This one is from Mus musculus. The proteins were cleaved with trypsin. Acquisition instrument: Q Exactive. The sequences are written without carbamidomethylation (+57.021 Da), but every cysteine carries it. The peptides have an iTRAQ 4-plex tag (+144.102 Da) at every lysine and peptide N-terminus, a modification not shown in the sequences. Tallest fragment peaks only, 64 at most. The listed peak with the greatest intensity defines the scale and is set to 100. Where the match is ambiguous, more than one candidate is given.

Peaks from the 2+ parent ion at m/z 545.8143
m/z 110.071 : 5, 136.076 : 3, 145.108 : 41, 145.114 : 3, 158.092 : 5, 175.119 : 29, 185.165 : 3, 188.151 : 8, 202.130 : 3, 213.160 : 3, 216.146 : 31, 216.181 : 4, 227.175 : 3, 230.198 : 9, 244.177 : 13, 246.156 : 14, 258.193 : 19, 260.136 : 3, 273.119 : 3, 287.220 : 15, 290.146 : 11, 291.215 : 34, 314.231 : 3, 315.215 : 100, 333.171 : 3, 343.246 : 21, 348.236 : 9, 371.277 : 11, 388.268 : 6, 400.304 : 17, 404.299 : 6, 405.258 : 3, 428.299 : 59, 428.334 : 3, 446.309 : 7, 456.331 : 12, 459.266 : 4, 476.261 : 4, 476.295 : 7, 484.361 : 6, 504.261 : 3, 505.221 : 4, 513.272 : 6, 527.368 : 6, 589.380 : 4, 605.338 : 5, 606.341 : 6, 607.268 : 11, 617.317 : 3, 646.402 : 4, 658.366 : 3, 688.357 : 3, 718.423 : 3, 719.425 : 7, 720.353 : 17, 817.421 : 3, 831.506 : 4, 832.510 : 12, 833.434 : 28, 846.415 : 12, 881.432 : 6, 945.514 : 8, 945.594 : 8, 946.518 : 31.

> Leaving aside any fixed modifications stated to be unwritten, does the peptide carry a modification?
None to report.

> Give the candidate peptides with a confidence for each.
IILSTEDR (confidence 0.95)

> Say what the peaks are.
145.11 whole tag; 158.09 y1-NH3; 175.12 y1; 230.20 a1; 258.19 b1; 273.12 y2-NH3; 290.15 y2; 371.28 b2; 484.36 b3; 607.27 y5; 720.35 y6; 833.43 y7

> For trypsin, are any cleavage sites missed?
No missed cleavages.

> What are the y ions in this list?
y1, y2, y5, y6 and y7.